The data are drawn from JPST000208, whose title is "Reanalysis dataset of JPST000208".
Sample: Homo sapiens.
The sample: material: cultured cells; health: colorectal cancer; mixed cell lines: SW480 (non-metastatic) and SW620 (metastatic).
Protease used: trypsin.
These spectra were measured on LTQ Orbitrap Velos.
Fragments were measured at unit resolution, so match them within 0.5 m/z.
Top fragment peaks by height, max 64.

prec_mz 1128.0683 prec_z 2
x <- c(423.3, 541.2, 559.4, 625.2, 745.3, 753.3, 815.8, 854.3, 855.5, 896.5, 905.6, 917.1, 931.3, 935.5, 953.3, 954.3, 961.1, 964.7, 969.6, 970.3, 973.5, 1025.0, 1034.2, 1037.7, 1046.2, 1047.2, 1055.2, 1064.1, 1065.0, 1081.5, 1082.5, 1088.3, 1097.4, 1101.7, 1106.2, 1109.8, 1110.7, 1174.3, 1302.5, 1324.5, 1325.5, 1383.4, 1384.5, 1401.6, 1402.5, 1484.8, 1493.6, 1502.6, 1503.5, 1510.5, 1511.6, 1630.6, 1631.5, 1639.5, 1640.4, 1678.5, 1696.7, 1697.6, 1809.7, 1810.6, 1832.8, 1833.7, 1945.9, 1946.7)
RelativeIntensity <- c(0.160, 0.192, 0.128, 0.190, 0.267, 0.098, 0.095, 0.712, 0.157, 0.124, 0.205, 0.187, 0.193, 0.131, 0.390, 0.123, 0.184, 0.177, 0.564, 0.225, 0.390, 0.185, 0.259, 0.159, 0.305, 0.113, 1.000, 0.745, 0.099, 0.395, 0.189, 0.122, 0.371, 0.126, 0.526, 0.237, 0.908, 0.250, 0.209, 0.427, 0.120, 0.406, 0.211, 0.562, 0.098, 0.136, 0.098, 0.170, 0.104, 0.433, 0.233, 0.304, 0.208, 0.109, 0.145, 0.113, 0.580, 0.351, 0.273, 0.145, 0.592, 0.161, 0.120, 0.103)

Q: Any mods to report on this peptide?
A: No modifications to list.

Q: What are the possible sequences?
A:
1. TSEKLGEWNEKVTQSDLYK (prob. 99%)

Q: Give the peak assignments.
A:
m/z 423.3: y(3)
m/z 541.2: b(5)-H2O or y(9)++
m/z 559.4: b(5)
m/z 625.2: y(5)
m/z 745.3: b(7)
m/z 753.3: y(6)
m/z 815.8: b(14)++
m/z 854.3: y(7)
m/z 855.5: y(7) isotope
m/z 896.5: y(15)-H2O++
m/z 905.6: y(15)++
m/z 931.3: b(8)
m/z 935.5: y(8)-H2O
m/z 953.3: y(8)
m/z 954.3: y(8) isotope
m/z 969.6: y(16)++
m/z 973.5: b(17)++
m/z 1025.0: y(17)-H2O++
m/z 1034.2: y(17)++
m/z 1055.2: b(18)++
m/z 1081.5: y(9)
m/z 1082.5: y(9) isotope
m/z 1174.3: b(10)
m/z 1302.5: b(11)
m/z 1324.5: y(11)
m/z 1325.5: y(11) isotope
m/z 1401.6: b(12)
m/z 1402.5: b(12) isotope
m/z 1493.6: y(12)-NH3
m/z 1502.6: b(13)
m/z 1503.5: b(13) isotope
m/z 1510.5: y(12)
m/z 1511.6: y(12) isotope
m/z 1630.6: b(14)
m/z 1631.5: b(14) isotope
m/z 1639.5: y(13)
m/z 1696.7: y(14)
m/z 1697.6: y(14) isotope
m/z 1809.7: y(15)
m/z 1810.6: y(15) isotope
m/z 1832.8: b(16)
m/z 1833.7: b(16) isotope
m/z 1945.9: b(17)
m/z 1946.7: b(17) isotope

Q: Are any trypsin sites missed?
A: Yes: after K4 and K11 (2 in all).

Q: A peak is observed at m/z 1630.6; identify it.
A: m/z 1630.6 is b(14): the first 14 residues (TSEKLGEWNEKVTQ), charge 1+.